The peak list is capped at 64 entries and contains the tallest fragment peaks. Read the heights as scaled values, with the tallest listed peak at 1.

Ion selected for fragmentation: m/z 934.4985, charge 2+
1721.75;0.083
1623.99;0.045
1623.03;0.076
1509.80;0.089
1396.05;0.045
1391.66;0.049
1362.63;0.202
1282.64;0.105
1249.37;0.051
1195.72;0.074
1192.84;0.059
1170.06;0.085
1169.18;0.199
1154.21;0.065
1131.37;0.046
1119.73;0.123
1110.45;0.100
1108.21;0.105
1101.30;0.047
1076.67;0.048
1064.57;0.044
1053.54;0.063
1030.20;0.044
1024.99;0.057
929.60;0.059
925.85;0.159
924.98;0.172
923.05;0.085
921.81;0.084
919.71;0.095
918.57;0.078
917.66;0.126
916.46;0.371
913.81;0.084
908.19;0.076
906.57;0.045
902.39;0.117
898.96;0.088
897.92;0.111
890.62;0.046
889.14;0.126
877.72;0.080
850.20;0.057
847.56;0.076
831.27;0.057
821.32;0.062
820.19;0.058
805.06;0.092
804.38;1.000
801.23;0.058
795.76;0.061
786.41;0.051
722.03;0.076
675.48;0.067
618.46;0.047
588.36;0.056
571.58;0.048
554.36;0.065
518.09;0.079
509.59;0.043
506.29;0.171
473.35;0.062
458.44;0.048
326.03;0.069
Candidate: IFPDLSSNDM(ox)LLFIVK 0.99
PTMs: oxidation on M10 | Elemental formula: C87H138N18O25S | Calculated mass: 1866.9801 Da | Error: +1.2 ppm | Cleavages seen: 8 of 15 | Source protein: Coiled-coil and C2 domain-containing protein 1A (CC2D1A, Q6P1N0) | Protein positions: 648-663
Identified fragments: 473.35 b4, 506.29 y4, 804.38 y14++, 1195.72 y10, 1249.37 b11, 1282.64 y11, 1362.63 b12, 1509.80 b13, 1721.75 b15

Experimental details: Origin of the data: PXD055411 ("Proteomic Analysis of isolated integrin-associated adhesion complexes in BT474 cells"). The sample derives from Homo sapiens. Sample conditions: strain: BT474; material: isolated integrin-associated adhesion complexes. Mass spectrometer: LTQ FT. Fragment masses are of low resolution, good to about 0.5 m/z.